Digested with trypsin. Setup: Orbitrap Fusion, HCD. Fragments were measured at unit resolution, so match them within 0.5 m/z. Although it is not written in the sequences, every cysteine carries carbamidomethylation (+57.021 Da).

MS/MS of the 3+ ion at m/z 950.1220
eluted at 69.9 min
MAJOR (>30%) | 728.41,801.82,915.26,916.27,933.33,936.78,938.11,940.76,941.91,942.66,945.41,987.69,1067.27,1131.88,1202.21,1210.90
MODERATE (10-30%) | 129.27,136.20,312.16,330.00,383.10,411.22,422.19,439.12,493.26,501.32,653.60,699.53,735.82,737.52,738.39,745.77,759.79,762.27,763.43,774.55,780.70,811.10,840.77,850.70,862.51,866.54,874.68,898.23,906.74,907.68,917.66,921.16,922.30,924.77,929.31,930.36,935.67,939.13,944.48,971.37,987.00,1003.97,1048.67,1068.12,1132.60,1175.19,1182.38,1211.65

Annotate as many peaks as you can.
b3-H2O (312.16), b3 (330.00), b4-H2O (411.22), y14^2 (737.52), y7 (763.43), y15^2 or b15^2 (801.82), y8 (862.51), y16^2 (866.54), y17^2 (915.26), b9 (933.33), y19^2 (987.00), y20^2 (1067.27), y21^2 (1131.88), y22^2 (1182.38), y23^2 (1210.90)

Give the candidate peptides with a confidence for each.
IDTVGTECGSPEEARAEAIVTAGEMVR
Confidence in the match: 99%

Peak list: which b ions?
b3 and b9.

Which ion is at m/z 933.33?
The peak at m/z 933.33 is assigned to b9, which represents the first 9 residues (IDTVGTECG), charge 1+.

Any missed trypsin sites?
1, namely after R15.